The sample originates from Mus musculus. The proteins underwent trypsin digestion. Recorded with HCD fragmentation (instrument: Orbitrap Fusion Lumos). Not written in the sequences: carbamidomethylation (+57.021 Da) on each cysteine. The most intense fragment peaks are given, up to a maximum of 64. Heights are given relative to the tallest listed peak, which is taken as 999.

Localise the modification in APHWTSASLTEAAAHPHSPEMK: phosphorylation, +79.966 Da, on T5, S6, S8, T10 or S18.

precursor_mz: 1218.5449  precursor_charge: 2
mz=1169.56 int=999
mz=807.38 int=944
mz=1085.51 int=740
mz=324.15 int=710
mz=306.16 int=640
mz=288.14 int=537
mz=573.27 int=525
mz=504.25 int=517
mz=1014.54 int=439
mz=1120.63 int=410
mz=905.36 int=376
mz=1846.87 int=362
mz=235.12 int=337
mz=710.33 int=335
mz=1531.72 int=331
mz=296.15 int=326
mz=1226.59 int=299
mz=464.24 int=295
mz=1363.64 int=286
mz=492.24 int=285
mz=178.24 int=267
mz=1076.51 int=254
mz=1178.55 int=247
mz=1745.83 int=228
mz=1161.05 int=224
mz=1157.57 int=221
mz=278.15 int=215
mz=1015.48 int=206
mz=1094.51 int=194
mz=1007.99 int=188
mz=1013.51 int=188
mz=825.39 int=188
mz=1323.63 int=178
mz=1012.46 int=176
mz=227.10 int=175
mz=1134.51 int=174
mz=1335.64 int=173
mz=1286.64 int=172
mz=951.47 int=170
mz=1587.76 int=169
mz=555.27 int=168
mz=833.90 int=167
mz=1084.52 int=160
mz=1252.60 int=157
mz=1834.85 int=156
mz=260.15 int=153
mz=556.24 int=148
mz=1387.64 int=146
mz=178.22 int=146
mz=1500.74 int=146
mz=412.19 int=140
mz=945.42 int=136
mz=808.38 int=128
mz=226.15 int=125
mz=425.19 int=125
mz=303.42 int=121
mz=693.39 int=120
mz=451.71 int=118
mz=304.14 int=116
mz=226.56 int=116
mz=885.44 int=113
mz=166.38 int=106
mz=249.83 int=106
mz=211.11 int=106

Evidence: y7 at 905.36, b13 at 1323.63 and b15 at 1531.72. Fits S18. Does not fit T10. On the basis of y7 at 905.36, b13 at 1323.63 and b15 at 1531.72, the site that fits is S18, not S8. The modification must be on S18, not on S6, to fit y7 at 905.36, b13 at 1323.63 and b15 at 1531.72. Modified at S18: APHWTSASLTEAAAHPHS[+79.9663]PEMK.

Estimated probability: 0.99
Peak annotations:
  227.10 internal PE
  235.12 internal PH
  278.15 y2
  288.14 b3-H2O
  296.15 internal HW-CO
  306.16 b3
  324.15 internal HW
  425.19 internal HWT
  464.24 a4
  492.24 b4
  504.25 y4
  573.27 y5-H3PO4
  710.33 y6-H3PO4
  807.38 y7-H3PO4
  905.36 y7
  951.47 b9
  1015.48 y9-H3PO4
  1085.51 y20-H3PO4++
  1134.51 y20++
  1157.57 y11-H3PO4
  1169.56 p-H3PO4++
  1252.60 b12
  1323.63 b13
  1387.64 y13-H3PO4
  1500.74 y14-H3PO4
  1531.72 b15
  1587.76 y15-H3PO4
  1745.83 y17-H3PO4
  1834.85 b18-H3PO4
  1846.87 y18-H3PO4